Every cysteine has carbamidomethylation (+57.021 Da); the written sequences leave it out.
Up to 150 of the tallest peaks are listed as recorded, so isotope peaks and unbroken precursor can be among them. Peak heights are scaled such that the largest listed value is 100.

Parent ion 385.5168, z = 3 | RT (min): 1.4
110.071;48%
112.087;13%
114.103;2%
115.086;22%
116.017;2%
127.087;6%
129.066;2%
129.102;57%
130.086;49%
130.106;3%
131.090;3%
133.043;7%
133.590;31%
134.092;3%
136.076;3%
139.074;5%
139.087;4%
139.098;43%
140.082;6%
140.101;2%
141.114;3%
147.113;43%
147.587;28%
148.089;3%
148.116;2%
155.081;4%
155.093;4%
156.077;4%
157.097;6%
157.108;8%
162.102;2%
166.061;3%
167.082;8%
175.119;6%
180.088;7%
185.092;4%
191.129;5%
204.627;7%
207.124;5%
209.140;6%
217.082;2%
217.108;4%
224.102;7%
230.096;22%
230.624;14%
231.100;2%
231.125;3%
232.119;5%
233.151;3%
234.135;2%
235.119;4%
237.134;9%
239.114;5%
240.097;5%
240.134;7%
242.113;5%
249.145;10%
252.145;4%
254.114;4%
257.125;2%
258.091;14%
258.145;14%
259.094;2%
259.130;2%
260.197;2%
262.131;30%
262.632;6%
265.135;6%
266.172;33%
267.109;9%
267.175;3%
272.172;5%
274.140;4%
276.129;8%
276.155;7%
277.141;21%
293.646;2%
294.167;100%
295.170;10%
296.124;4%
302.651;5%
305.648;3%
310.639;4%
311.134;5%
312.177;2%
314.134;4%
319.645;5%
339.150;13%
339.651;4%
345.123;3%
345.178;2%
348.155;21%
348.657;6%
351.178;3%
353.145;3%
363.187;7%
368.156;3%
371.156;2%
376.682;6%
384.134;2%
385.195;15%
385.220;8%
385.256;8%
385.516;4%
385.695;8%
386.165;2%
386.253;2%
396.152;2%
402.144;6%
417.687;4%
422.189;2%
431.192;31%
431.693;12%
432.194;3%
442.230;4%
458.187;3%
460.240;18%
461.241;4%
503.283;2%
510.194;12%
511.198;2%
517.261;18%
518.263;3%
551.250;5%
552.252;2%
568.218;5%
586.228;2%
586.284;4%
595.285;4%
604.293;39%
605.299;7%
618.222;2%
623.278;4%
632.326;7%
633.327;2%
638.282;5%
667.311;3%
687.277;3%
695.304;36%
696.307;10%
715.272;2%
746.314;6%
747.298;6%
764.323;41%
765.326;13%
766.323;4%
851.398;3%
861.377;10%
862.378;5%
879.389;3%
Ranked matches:
#1 RHPCSGPSEK [secure]
PTMs: only the fixed ones
Molecular formula: C46H75N17O16S
Theoretical neutral mass: 1153.5298 Da
Precursor error: -1.1 ppm
Share of listed intensity explained: 70%
Backbone bonds with an ion: 8 of 9
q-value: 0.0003
Protein: Retinal-specific phospholipid-transporting ATPase ABCA4 (ABCA4, F1MWM0)
Residues: 1300-1309
Protein's organism: Bos taurus
Termini: one end was not made by the enzyme
Order not fixed by the main ion series: R1-H2
Assigned peaks: b2 (294.17), y1-H2O (129.10), y1-NH3 (130.09), imm(H) (110.07), y1 (147.11), y7 (764.32), y6 (604.29), b6 (695.30), a2 (266.17), y8^2+ (431.19), b2^2+ (147.59), int. PC-CO (230.10), b6^2+ (348.16), b2-NH3 (277.14), y5 (517.26), y4 (460.24), int. PC (258.09), y4^2+ (230.62), y2-H2O (258.15), y7 isotope (765.33), b6-H2O^2+ (339.15), imm(R-NH3) (112.09), y8^2+ isotope (431.69), y8 (861.38), b2 isotope (295.17), b6 isotope (696.31), int. PS-H2O (167.08), b4^2+ (276.13), int. SGP-H2O (224.10), imm(C(cam)) (133.04), y6 isotope (605.30), y2 (276.16), y3 (363.19), int. PCSG (402.14), b6^2+ isotope (348.66), int. GP-CO (127.09), int. PS-CO (157.10), y7-NH3 (747.30), y7-H2O (746.31), b4 (551.25), b5 (638.28), b5-NH3^2+ (311.13), y6^2+ (302.65), b5^2+ (319.65), b2-NH3^2+ (139.07), int. SGP (242.11), y8 isotope (862.38), int. HP-CO (207.12), int. GP (155.08), b5-H2O^2+ (310.64), y6-H2O (586.28), int. PSE (314.13), prec^3+ (385.52), y4 isotope (461.24), y7 2nd isotope (766.32), int. PS (185.09), int. HP (235.12), b6-H2O^2+ isotope (339.65), y4-H2O (442.23), int. PSE-H2O (296.12), y8^2+ 2nd isotope (432.19), int. PCS (345.12), a6 (667.31), y5 isotope (518.26), y1-H2O isotope (130.11), a2 isotope (267.18), b8 (879.39), a8 (851.40), y1-NH3 isotope (131.09), b2^2+ isotope (148.09), y4^2+ isotope (231.13), int. PCSGPS (586.23), y6-H2O^2+ (293.65), b4 isotope (552.25), int. PC isotope (259.09), int. GPSE (371.16), int. SE (217.08), y8-H2O^2+ (422.19), y1 isotope (148.12), int. PC-CO isotope (231.10), y3-H2O (345.18)

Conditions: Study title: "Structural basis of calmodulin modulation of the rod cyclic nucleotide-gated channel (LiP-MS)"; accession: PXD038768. The sample originates from Bos taurus. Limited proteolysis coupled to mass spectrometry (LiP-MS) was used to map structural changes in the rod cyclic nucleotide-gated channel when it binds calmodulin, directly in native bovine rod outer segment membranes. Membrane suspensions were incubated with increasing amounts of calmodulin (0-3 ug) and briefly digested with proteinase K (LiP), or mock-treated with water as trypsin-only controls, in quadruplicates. Recorded for this sample: material: rod outer segment membranes. Cleavage enzyme: trypsin. Precursors were fragmented using HCD; instrument: Orbitrap Exploris 480.